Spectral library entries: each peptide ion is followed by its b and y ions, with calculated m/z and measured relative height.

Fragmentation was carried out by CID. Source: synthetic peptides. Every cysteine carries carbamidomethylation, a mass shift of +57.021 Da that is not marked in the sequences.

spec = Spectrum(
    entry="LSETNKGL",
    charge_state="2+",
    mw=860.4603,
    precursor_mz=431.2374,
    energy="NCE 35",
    productMz=[132.10,189.12,201.12,317.22,330.17,331.18,365.69,374.70,532.31,545.26,661.35,673.35,730.37,748.38],
    rel_int=[3,7,41,3,5,5,6,8,42,2,100,7,17,40],
    assignment=["y1","y2","b2","y3","b3","y6 2+","b7 2+","y7 2+","y5","b5","y6","b6","b7","y7"]
)

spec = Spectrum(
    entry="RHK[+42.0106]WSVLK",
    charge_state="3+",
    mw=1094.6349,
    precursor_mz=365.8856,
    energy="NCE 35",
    productMz=[147.11,147.59,180.14,223.65,232.64,260.20,294.17,316.69,325.68,359.27,369.20,401.74,418.73,446.30,464.27,470.27,475.27,632.38,650.35,737.38,802.48,836.45],
    rel_int=[45,3,3,29,24,14,58,6,53,37,5,100,39,68,28,6,33,32,3,4,15,18],
    assignment=["y1","b2 2+","y3 2+","y4 2+","b3 2+","y2","b2","y5 2+","b4 2+","y3","b5 2+","y6 2+","b6 2+","y4","b3","y7 2+","b7 2+","y5","b4","b5","y6","b6"]
)

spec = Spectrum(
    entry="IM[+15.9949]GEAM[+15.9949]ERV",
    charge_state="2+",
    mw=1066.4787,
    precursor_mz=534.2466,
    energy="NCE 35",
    productMz=[261.13,274.19,318.15,403.23,404.19,447.19,475.71,477.70,518.23,550.27,621.30,665.26,750.35,794.31,807.37,954.40],
    rel_int=[23,4,2,6,2,7,16,33,2,7,20,1,5,1,100,6],
    assignment=["b2","y2","b3","y3","y7 2+","b4","b8 2+","y8 2+","b5","y4","y5","b6","y6","b7","y7","y8"]
)

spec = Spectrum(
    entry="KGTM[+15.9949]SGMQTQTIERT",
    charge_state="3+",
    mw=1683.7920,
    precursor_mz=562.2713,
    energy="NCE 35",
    productMz=[217.61,276.17,310.17,355.15,374.20,405.21,419.18,424.73,434.21,469.71,488.76,518.29,521.24,533.74,554.28,578.26,584.26,619.34,640.80,705.32,709.30,747.40,778.86,783.37,837.36,848.45,938.41,1066.47],
    rel_int=[1,12,4,3,6,36,12,10,3,26,8,46,4,60,29,4,26,58,26,26,17,15,3,100,19,8,8,4],
    assignment=["b4 2+","y2","y5 2+","b7 2+","y6 2+","y3","b8 2+","y7 2+","b4","b9 2+","y8 2+","y4","b5","b10 2+","y9 2+","b6","b11 2+","y5","b12 2+","b13 2+","b7","y6","y14 2+","b14 2+","b8","y7","b9","b10"]
)

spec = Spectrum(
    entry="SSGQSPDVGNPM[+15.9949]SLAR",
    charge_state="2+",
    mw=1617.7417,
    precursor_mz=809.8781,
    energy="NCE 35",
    productMz=[246.16,359.24,360.15,446.27,447.18,593.31,630.31,659.26,690.36,694.34,722.85,758.33,766.36,861.42,929.40,960.49,1075.52,1172.57,1173.48,1259.60,1260.52,1373.60,1444.68],
    rel_int=[4,3,5,7,15,2,18,7,66,5,19,29,3,97,22,19,5,100,52,27,15,5,5],
    assignment=["y2","y3","b4","y4","b5","y5","y12 2+","b7","y6","y13 2+","y14 2+","b8","y15 2+","y8","b10","y9","y10","y11","b12","y12","b13","b14","y14"]
)